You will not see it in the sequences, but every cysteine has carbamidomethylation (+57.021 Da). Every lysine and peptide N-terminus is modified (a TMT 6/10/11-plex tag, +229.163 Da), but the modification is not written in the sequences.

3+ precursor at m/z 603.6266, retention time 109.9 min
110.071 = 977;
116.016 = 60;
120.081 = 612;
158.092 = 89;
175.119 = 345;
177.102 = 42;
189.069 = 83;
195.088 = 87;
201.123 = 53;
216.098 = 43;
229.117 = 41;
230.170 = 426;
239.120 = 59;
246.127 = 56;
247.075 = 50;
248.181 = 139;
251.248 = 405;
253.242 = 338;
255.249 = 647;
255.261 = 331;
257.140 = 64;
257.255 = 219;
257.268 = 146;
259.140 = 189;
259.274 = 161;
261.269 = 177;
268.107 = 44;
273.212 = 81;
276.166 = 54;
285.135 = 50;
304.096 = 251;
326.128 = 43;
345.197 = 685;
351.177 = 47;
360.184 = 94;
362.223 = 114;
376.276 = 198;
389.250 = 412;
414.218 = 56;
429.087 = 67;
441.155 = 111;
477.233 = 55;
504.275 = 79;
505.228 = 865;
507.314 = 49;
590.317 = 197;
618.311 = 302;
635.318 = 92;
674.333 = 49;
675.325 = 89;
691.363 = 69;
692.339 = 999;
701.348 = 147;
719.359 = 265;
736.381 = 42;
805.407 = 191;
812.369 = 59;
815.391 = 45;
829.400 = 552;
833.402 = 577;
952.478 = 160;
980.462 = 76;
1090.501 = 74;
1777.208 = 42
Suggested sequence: N[Deamidated]CLTNFHGMDLTR
Chance of being right: 99%
Modifications: deamidation on N1
Chemical formula: C73[13C]4H122N21[15N]O24S2
Monoisotopic mass: 1807.8548 Da
Error: +1.7 ppm
Matched intensity: 72%
Bonds covered: 12 of 12
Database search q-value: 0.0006
Ion assignments: Imm-H (110.07), Imm-F (120.08), y1-NH3 (158.09), y1 (175.12), int(GM) (189.07), int(HG) (195.09), int(DL-CO) (201.12), int(TN) (216.10), int(DL) (229.12), whole tag (230.17), int(MD) (247.08), int(FH-CO) (257.14), y2-NH3 (259.14), y2 (276.17), int(FH) (285.14), int(GMD) (304.10), int(HGM) (326.13), b1 (345.20), y3 (389.25), int(HGMD) (441.16), a2 (477.23), y4 (504.28), b2 (505.23), a3 (590.32), b3 (618.31), y5 (635.32), y6-H2O (674.33), a4 (691.36), y6 (692.34), b4-H2O (701.35), b4 (719.36), a5 (805.41), y7-NH3 (812.37), b5-H2O (815.39), y7 (829.40), b5 (833.40), a6 (952.48), b6 (980.46), y9 (1090.50)

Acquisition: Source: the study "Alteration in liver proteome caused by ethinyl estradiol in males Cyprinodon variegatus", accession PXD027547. The biological material was derived from Cyprinodon variegatus. Experimental condition: run type: fraction series; material: liver; sex: male; TMT mix: 5 ethinyl estradiol 100 ng/L pools and 5 solvent control (DMSO) pools; time: 7 days exposure. The enzyme used for digestion was trypsin. Mass spectrometer: LTQ Orbitrap Elite.